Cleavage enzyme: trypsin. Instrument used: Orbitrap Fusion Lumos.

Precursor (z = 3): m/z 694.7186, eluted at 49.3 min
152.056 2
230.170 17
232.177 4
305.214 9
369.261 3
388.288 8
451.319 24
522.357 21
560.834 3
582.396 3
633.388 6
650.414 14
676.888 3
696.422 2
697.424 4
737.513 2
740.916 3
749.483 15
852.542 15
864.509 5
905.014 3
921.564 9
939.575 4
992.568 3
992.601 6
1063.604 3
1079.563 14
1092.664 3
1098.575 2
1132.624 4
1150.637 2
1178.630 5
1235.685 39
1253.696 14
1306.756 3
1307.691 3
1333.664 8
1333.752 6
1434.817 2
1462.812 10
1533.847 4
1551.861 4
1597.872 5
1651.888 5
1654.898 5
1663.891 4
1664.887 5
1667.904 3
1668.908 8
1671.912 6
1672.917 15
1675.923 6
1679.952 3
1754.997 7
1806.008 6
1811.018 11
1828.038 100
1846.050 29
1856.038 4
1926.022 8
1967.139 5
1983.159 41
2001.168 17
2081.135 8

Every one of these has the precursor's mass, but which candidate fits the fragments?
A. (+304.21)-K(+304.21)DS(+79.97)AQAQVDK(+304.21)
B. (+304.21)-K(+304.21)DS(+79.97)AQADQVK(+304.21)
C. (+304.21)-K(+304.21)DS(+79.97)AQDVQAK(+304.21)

(+304.21)-K(+304.21)DS(+79.97)AQDVQAK(+304.21) (C). In terms of matched b and y ions, the counts are 7 for A, 7 for B and 11 for C.

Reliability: high
Interpreted peaks: 1235.685: b6-98, 451.319: y1, 522.357: y2, 852.542: b2, 749.483: y4, 650.414: y3, 1462.812: b8-98, 305.214: tag ion, 921.564: b3-98, 1333.664: b6, 633.388: y3-17, 992.601: b4-98, 864.509: y5, 1533.847: b9-98, 1132.624: y8-98, 1063.604: y7, 560.834: b5-98^2, 992.568: y6, 369.261: b1^2, 737.513: b1